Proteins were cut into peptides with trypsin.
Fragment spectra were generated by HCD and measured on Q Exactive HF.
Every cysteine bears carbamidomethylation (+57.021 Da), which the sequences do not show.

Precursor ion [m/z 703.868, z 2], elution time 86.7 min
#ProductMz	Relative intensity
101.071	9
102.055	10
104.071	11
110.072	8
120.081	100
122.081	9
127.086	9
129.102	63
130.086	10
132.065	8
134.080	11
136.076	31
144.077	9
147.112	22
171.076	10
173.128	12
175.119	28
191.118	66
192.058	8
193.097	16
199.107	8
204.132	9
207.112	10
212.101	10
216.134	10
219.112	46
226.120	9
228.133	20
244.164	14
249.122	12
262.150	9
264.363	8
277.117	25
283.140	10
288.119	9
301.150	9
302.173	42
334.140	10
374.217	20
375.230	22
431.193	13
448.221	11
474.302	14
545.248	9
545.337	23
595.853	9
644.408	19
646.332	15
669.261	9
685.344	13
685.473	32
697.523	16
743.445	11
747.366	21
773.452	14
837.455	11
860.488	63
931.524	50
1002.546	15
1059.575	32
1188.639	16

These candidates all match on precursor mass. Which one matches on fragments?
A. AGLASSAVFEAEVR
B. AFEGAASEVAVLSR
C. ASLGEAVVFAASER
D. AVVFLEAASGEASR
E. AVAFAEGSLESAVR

It is B, AFEGAASEVAVLSR. b and y ions matched in the spectrum: 1 for A, 13 for B, 1 for C, 2 for D and 2 for E.

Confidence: 99%
Matched peaks: 102.055 (Imm-E) | 120.081 (Imm-F) | 175.119 (y1) | 191.118 (a2) | 219.112 (b2) | 249.122 (internal-FE-CO) | 262.150 (y2) | 277.117 (internal-FE) | 288.119 (internal-ASE) | 334.140 (internal-FEG) | 375.230 (y3) | 474.302 (y4) | 545.337 (y5) | 644.408 (y6) | 773.452 (y7) | 860.488 (y8) | 931.524 (y9) | 1002.546 (y10) | 1059.575 (y11) | 1188.639 (y12)